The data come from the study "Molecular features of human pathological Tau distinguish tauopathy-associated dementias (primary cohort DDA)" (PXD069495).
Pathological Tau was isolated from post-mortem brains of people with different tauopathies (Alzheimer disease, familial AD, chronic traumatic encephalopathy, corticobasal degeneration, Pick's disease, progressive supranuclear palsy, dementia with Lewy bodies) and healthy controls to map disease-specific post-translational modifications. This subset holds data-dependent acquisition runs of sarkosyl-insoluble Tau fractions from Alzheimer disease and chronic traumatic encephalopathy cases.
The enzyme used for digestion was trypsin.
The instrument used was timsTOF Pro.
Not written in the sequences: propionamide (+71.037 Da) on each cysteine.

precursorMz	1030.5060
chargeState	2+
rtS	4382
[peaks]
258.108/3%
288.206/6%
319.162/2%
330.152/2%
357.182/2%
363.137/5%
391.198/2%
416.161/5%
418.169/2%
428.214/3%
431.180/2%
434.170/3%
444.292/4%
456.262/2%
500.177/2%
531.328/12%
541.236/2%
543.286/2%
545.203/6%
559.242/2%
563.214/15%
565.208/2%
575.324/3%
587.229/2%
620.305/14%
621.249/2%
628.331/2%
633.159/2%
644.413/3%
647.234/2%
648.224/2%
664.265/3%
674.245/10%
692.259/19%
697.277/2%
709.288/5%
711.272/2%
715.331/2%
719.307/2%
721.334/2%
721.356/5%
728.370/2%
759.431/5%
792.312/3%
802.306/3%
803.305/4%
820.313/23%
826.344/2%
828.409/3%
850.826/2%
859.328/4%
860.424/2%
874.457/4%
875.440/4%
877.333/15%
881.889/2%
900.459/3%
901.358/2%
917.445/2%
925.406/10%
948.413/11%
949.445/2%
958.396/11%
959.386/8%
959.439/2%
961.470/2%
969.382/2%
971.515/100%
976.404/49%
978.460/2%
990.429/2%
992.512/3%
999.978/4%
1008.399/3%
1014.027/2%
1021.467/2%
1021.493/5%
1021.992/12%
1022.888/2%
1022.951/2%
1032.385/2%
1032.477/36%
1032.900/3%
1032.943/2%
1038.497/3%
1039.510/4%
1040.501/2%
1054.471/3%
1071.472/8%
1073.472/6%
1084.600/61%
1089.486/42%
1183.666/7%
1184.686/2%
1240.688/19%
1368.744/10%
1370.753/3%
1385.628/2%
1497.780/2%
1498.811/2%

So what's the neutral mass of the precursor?
2058.997 Da, where the mass equals 2 times (m/z − 1.00728).

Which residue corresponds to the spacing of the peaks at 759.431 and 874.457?
The spacing comes out at 115.026. That corresponds to aspartate (D), residue mass 115.027.

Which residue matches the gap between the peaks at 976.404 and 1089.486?
The gap equals 113.082 and corresponds to leucine or isoleucine (L/I), which has a residue mass of 113.084.

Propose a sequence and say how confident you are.
SCTAEEQGVLPDDLSGVIR, secure

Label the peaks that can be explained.
288.206 y(2) | 444.292 y(4) | 531.328 y(5) | 644.413 y(6) | 759.431 y(7) | 874.457 y(8) | 971.515 y(9) | 1084.600 y(10) | 1183.666 y(11) | 1240.688 y(12) | 1368.744 y(13) | 1497.780 y(14) | 363.137 b(3) | 434.170 b(4) | 563.214 b(5) | 692.259 b(6) | 820.313 b(7) | 877.333 b(8) | 976.404 b(9) | 1089.486 b(10) | 978.460 y(18)-NH3²⁺ | 416.161 b(4)-H2O | 545.203 b(5)-H2O | 674.245 b(6)-H2O | 802.306 b(7)-H2O | 859.328 b(8)-H2O | 958.396 b(9)-H2O | 959.386 b(9)-NH3 | 1071.472 b(10)-H2O | 948.413 a(9) | 1021.493 p-H2O²⁺ | 1021.992 p-NH3²⁺ | 258.108 EQ internal | 431.180 TAEE internal

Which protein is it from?
Guanine nucleotide-binding protein G(i) subunit alpha-2 (GNAI2, P04899), residues 111 to 129.

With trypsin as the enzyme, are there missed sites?
No, none.

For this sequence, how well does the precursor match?
A theoretical m/z of 1030.5019 puts the error at +4.0 ppm.